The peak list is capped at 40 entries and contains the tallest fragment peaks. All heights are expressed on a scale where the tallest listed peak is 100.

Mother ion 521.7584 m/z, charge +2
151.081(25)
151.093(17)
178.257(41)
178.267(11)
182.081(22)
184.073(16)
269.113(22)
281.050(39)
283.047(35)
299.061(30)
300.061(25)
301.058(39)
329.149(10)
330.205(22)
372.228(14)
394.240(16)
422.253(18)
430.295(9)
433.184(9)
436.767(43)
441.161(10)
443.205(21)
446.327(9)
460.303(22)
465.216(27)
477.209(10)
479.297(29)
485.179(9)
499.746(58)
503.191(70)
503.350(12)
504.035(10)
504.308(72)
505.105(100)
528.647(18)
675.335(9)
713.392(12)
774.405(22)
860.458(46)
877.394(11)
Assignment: EGVIEFVSY (prob. 70%)
Precursor neutral mass: 1041.502 Da
Annotated peaks:
151.081(25) unassigned
151.093(17) unassigned
178.257(41) unassigned
178.267(11) unassigned
182.081(22) y1
184.073(16) unassigned
269.113(22) y2
281.050(39) unassigned
283.047(35) unassigned
299.061(30) unassigned
300.061(25) unassigned
301.058(39) unassigned
329.149(10) unassigned
330.205(22) unassigned
372.228(14) unassigned
394.240(16) unassigned
422.253(18) unassigned
430.295(9) unassigned
433.184(9) unassigned
436.767(43) unassigned
441.161(10) unassigned
443.205(21) unassigned
446.327(9) unassigned
460.303(22) unassigned
465.216(27) unassigned
477.209(10) unassigned
479.297(29) unassigned
485.179(9) unassigned
499.746(58) unassigned
503.191(70) unassigned
503.350(12) unassigned
504.035(10) unassigned
504.308(72) unassigned
505.105(100) unassigned
528.647(18) unassigned
675.335(9) b6
713.392(12) unassigned
774.405(22) b7
860.458(46) unassigned
877.394(11) unassigned

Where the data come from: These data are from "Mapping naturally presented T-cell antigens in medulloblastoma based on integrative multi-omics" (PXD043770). The sample analysed here came from Homo sapiens. Sample details: material: brain tumor tissue; clinical group: medulloblastoma; extract: HLA class I immunoprecipitation (W6/32). The peptides were analyzed without enzymatic digestion. Peptides were fragmented with CID and the spectra were recorded on Orbitrap Fusion Lumos.